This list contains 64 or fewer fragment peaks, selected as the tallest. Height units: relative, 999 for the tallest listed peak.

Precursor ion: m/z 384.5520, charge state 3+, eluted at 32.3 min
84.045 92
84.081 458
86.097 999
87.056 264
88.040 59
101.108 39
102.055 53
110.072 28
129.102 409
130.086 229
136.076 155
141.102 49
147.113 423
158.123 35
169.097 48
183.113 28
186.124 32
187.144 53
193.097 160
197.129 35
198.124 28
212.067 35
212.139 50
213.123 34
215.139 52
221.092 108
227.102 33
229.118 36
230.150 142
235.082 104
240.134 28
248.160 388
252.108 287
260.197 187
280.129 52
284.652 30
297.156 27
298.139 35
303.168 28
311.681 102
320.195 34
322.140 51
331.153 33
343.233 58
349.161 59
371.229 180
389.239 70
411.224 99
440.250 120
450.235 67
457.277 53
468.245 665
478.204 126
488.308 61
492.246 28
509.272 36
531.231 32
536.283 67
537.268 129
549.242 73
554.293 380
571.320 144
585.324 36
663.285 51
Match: KTINNIGYTK [99%]
Mods: none | Theoretical neutral mass: 1150.6346 Da | Error: -0.4 ppm | Intensity explained: 70% | Bonds covered: 8 of 9 | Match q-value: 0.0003 | Protein match: S-adenosylmethionine synthase (metK, D8DT36) | Organism: Segatella baroniae | Measured neutral mass: 1150.634 Da | Order not shown by the fragments: K1-T2
Matched peaks: 84.081 [immonium K-NH3], 86.097 [immonium L/I], 87.056 [immonium N], 101.108 [a1], 129.102 [y1-H2O], 130.086 [y1-NH3], 136.076 [immonium Y], 147.113 [y1], 187.144 [int TI-CO], 193.097 [int GY-CO], 197.129 [int TI-H2O], 212.139 [b2-H2O], 213.123 [b2-NH3], 215.139 [int TI], 221.092 [int GY], 230.150 [b2], 248.160 [y2], 322.140 [int GYT], 343.233 [b3], 411.224 [y3], 440.250 [b4-NH3], 450.235 [y4-H2O], 457.277 [b4], 468.245 [y4], 554.293 [b5-NH3], 571.320 [b5]
Looks chimeric with: NHPEANVEIK (3+, m/z 384.20): 252.108 [b2], 260.197 [y2], 349.161 [b3], 389.239 [y3], 478.204 [b4], 488.308 [y4], 549.242 [b5], 663.285 [b6]

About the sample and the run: This sample is of Segatella baroniae B14 origin. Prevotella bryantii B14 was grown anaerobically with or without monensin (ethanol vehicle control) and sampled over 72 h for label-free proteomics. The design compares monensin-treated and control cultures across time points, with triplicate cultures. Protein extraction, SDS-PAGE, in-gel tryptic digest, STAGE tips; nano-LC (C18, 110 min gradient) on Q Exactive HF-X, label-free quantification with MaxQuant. Recorded for this sample: strain: B14; material: cells; medium: M2-B. The protease here was trypsin. The spectra were recorded with HCD fragmentation.